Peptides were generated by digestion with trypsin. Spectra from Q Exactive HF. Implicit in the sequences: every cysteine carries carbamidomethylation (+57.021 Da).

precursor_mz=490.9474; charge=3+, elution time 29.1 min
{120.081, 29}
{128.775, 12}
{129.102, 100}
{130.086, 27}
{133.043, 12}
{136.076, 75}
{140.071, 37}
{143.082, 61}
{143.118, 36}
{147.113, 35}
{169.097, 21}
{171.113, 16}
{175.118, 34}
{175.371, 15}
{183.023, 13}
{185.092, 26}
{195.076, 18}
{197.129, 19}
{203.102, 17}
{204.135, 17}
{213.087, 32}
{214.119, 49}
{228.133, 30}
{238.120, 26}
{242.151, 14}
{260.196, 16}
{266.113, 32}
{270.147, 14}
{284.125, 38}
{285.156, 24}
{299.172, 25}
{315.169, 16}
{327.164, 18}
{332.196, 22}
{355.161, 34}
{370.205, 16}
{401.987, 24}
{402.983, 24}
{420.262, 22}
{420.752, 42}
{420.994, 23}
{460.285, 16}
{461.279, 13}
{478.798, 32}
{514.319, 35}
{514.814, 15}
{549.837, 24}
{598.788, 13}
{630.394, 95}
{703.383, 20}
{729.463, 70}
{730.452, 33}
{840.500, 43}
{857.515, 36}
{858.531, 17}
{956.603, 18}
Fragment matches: 147.113 y1; 204.135 y2; 332.196 y3; 460.285 y4; 630.394 y6; 729.463 y7; 857.515 y8; 478.798 y9 2+; 514.319 y10 2+; 549.837 y11 2+; 129.102 y1-H2O; 130.086 y1-NH3; 315.169 y3-NH3; 840.500 y8-NH3; 420.752 y8-NH3 2+; 213.087 b2-H2O; 284.125 b3-H2O; 355.161 b4-H2O; 203.102 a2; 214.119 AAA internal; 242.151 AAV internal; 285.156 QVG internal; 299.172 AVQ internal
Putative peptide: ETAAAAVQVGLKQGK [secure, 99%]
PTMs: none
Calculated monoisotopic mass: 1469.8202 Da
Matched intensity: 51%
Precursor neutral mass: 1469.820 Da